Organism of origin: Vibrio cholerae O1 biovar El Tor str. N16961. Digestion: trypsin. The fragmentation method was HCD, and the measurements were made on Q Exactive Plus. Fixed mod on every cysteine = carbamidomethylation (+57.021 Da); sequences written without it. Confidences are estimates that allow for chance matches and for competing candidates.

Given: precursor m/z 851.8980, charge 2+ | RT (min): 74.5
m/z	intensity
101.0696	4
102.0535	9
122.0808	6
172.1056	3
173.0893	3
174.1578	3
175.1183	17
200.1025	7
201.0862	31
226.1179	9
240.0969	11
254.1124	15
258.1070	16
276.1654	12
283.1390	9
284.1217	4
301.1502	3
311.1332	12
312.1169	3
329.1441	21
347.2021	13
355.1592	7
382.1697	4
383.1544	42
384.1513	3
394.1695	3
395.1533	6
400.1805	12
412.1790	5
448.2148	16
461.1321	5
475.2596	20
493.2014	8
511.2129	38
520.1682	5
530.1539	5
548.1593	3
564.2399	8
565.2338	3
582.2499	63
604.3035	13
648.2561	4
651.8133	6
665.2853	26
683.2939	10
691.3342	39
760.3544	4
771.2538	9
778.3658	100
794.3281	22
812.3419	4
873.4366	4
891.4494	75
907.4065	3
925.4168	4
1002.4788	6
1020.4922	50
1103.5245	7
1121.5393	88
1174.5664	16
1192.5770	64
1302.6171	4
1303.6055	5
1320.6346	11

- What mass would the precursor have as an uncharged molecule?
  The calculation (m/z − 1.00728) × 2 returns 1701.781 Da.

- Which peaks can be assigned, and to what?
  y1 +R at 175.1183; y2 +T at 276.1654; y3 +A at 347.2021; y4 +Q at 475.2596; y5 +E at 604.3035; y6 +S at 691.3342; y7 +S at 778.3658; y8 +L at 891.4494; y9 +E at 1020.4922; y10 +T at 1121.5393; y11 +A at 1192.5770; y12 +Q at 1320.6346; b3 +[-17.0265]-QAA at 254.1124; b4 +E at 383.1544; b5 +Q at 511.2129; b6 +A at 582.2499; b7 +T at 683.2939; b8 +E at 812.3419; b9 +L at 925.4168; y7-18 at 760.3544; y8-18 at 873.4366; y9-18 at 1002.4788; y10-18 at 1103.5245; y11-18 at 1174.5664; y12-18 at 1302.6171; y12-17 at 1303.6055; y12-18^2 at 651.8133; b5-18 at 493.2014; b6-18 at 564.2399; b7-18 at 665.2853; b8-18 at 794.3281; b9-18 at 907.4065; a3 at 226.1179; a4 at 355.1592; int QA-28 at 172.1056; int QA at 200.1025; int AE at 201.0862; int EQ-18 at 240.0969; int EQ at 258.1070; int QAT-18 at 283.1390; int QAT at 301.1502; int AEQ-18 at 311.1332; int AEQ at 329.1441; int AAEQ at 400.1805; imm Q at 101.0696; imm E at 102.0535

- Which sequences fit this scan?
  [-17.0265]-QAAEQATELSSEQATR
Conf.: 0.99
Alternatives: none in contention